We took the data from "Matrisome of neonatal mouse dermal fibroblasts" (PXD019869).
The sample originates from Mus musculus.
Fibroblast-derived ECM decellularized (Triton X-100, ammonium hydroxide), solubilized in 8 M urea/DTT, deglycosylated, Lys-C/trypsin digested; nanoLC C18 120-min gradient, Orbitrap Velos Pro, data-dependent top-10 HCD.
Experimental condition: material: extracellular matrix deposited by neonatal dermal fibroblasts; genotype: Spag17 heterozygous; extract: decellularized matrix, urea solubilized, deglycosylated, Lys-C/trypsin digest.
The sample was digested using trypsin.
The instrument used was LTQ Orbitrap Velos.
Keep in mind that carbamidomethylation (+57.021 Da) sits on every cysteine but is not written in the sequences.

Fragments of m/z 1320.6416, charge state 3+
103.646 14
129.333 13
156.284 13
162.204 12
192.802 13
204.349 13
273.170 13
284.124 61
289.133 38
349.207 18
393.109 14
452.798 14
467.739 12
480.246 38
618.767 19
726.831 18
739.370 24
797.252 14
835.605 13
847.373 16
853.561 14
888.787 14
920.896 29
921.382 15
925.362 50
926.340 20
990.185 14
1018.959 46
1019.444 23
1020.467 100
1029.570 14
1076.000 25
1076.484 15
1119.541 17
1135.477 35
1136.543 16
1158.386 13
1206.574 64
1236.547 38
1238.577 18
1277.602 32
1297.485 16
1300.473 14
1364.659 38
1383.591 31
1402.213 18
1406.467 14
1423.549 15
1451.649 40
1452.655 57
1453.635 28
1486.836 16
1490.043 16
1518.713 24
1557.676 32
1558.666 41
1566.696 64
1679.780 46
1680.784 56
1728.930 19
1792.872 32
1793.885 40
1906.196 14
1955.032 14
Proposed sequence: KCPDYTCPITFSSPADITILLDSSASVGSHNFETTK (strong, 90%)
Modified residues: only the fixed ones | Error: +10.7 ppm | Explained intensity: 68% | Cleavages seen: 18 of 35 | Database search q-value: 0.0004 | Protein: Collagen alpha-1(VI) chain (Col6a1, Q04857) | Precursor neutral mass: 3958.903 Da
Fragment annotation: y9 (1020.467), y11 (1206.574), y15 (1566.696), int(PAD) (284.124), b12-H2O (1452.655), y16 isotope (1680.784), b7 (925.362), b18-H2O^2 (1018.959), y16 (1679.780), b13 isotope (1558.666), y17 isotope (1793.885), y14 (1451.649), b2 (289.133), b10 (1236.547), y13 (1364.659), b9 (1135.477), y17 (1792.872), b13 (1557.676), y12 (1277.602), b11 (1383.591), b16^2 (920.896), b12-NH3 (1453.635), b19-NH3^2 (1076.000), y6 (739.370), b18-NH3^2 (1019.444), b10^2 (618.767), y3 (349.207), b12-H2O^2 (726.831), y10 (1119.541)